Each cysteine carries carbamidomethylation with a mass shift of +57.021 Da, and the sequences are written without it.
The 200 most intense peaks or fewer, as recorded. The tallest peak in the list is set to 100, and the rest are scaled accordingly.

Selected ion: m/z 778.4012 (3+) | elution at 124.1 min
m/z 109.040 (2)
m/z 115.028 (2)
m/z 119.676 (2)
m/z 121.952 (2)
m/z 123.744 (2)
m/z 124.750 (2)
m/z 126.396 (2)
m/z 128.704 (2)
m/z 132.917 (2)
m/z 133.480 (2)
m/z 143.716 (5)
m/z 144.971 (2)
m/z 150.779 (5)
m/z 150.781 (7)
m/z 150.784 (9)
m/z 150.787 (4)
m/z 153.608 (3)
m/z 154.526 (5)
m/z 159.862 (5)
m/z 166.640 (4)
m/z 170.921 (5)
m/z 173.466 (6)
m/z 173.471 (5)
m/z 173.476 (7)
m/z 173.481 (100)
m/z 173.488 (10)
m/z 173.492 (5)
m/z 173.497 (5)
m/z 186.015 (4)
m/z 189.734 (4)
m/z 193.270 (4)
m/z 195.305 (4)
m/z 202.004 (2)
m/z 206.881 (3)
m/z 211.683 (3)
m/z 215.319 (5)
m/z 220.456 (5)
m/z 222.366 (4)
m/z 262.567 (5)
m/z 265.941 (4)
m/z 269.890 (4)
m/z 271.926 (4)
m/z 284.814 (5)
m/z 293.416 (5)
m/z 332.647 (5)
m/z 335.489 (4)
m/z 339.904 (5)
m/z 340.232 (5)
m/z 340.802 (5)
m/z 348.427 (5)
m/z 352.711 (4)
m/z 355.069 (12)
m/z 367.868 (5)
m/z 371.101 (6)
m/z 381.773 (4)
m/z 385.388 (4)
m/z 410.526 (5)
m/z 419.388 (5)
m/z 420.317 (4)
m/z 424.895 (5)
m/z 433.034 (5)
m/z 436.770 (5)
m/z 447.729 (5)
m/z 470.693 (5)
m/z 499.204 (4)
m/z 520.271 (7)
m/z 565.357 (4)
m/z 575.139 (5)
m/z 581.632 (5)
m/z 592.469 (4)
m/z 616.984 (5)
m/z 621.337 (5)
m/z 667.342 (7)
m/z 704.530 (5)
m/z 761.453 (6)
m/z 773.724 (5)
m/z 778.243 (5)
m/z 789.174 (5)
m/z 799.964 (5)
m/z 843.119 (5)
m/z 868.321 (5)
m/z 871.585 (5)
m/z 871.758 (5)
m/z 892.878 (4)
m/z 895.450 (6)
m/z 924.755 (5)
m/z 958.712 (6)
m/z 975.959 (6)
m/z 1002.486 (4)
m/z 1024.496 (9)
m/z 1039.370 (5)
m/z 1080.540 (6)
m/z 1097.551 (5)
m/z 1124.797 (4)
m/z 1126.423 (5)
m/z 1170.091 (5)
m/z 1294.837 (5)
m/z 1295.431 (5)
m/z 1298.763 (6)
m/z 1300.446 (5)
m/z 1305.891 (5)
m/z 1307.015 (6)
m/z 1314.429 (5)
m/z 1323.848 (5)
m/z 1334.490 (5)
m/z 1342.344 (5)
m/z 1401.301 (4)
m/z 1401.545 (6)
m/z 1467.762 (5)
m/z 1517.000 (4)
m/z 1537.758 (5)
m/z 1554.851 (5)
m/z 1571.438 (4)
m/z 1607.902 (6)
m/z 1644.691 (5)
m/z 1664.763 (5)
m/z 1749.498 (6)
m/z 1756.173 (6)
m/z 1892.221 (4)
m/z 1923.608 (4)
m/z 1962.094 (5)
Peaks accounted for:
520.271: y(5)
667.342: y(6) +F
895.450: y(8) +DL
1024.496: y(9) +E
1097.551: b(11)
1002.486: y(18)-NH3^2
Peptide call: AGAIESQPTLELVEDLFNTSAK (weak)

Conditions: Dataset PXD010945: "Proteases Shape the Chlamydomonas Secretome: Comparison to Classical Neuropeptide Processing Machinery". The biological material was derived from Chlamydomonas reinhardtii. Sample conditions: material: soluble secretome of mating gametes; extract: SDS-PAGE gel slice, tryptic digest. Cleaved with trypsin. Fragmentation by HCD; spectra measured on Orbitrap Fusion.